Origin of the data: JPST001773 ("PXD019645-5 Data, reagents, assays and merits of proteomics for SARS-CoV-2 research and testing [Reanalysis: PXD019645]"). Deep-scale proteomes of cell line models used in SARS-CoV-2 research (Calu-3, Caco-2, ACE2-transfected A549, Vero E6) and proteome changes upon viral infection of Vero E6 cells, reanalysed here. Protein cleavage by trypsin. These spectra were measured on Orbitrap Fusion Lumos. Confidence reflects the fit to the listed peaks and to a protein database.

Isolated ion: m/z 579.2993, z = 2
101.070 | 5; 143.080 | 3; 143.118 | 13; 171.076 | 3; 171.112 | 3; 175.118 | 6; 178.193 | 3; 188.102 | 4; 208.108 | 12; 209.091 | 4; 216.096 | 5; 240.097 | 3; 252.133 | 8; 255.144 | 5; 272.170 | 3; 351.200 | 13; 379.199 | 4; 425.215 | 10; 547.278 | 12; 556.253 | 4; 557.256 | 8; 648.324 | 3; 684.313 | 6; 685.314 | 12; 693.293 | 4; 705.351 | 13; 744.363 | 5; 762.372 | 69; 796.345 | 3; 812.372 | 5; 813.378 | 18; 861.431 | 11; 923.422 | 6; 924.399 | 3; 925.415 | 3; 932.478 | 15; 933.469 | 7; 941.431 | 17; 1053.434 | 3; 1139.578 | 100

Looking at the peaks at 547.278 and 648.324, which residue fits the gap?
That is a gap of 101.046, so it matches threonine (T) (residue mass 101.048).

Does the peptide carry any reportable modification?
Nope.

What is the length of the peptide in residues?
12 residues long.

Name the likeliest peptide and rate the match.
1. QPAVGGTSSTPR (very high, 99%)

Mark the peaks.
101.07 -> a1, 175.12 -> y1, 208.11 -> b2-H2O, 209.09 -> b2-NH3, 216.10 -> int(GGT), 255.14 -> y2-NH3, 272.17 -> y2, 379.20 -> b4-NH3, 547.28 -> y5, 648.32 -> y6, 705.35 -> y7, 744.36 -> y8-H2O, 762.37 -> y8, 861.43 -> y9, 932.48 -> y10

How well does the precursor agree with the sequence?
Theoretical m/z 579.2991; mass error +0.3 ppm.